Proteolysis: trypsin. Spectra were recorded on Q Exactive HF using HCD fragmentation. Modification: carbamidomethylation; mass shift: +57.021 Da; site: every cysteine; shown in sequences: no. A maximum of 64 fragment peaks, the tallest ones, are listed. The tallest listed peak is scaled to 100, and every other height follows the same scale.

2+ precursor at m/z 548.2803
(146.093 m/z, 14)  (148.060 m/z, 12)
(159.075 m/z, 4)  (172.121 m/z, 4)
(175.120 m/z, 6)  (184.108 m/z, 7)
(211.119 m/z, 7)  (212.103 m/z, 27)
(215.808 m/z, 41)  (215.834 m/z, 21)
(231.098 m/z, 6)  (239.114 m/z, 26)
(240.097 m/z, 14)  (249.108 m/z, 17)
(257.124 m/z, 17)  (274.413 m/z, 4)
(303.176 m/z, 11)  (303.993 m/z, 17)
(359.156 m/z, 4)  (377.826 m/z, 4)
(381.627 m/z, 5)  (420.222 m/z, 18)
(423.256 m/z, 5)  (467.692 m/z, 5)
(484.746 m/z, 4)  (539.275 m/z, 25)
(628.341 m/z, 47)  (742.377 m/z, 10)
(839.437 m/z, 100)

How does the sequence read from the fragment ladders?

The 2+ precursor at m/z 548.2803 corresponds to a neutral mass of 1094.546 Da.

Stepping through the y ions from the C-terminus, beginning from water plus a proton (19.018):
y1 175.120: +156.102 = R
y2 303.176: +128.056 = Q
y(n) 628.341: +325.165 = unidentified residues
y(n) 742.377: +114.036 = N
y(n) 839.437: +97.060 = P
What remains between the final y ion and the whole peptide (MH+)? 256.12 = a mass that would fit Q + Q

That gives <gap 256.12>PN<gap 325.165>QR; these steps do not settle the rest.

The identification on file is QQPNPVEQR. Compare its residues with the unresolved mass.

Gap 256.12 -> QQ (256.117)
Gap 325.165 -> PVE (325.164)
Whole peptide: calculated 1094.547 Da, measured 1094.546.

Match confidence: high, 99%
Assigned peaks: 175.12: y1 | 303.18: y2 | 628.34: y5 | 742.38: y6 | 839.44: y7 | 420.22: y7(2+) | 257.12: b2 | 239.11: b2-H2O | 240.10: b2-NH3 | 539.28: precursor-H2O(2+) | 184.11: internal PN-CO | 212.10: internal PN